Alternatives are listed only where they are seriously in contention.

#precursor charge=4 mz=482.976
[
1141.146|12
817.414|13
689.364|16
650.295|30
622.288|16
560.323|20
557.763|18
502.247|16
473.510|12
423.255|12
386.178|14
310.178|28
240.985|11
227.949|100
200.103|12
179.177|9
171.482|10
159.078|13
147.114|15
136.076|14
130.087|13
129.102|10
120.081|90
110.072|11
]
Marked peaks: 120.081 is immonium F, 650.295 is b6, 310.178 is y2, 560.323 is y4, 557.763 is y9-H2O(2+), 689.364 is y5, 502.247 is y8(2+), 147.114 is y1, 136.076 is immonium Y, 386.178 is b4, 817.414 is y6, 130.087 is y1-NH3, 423.255 is y3, 200.103 is internal AQ, 110.072 is immonium H, 129.102 is y1-H2O
Match: DGGRYTFEDAQEHIYK (0.99)
Mods: none
Molecular formula: C85H121N23O29
Matched intensity: 65%
Bonds covered: 9 of 15
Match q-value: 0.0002
Observed mass: 1927.875 Da

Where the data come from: The study's record names Mus musculus and Heterocephalus glaber. Sample conditions: extract: in-gel tryptic digest. Cleavage enzyme: trypsin. Fragment spectra were generated by HCD and measured on Orbitrap Exploris 480.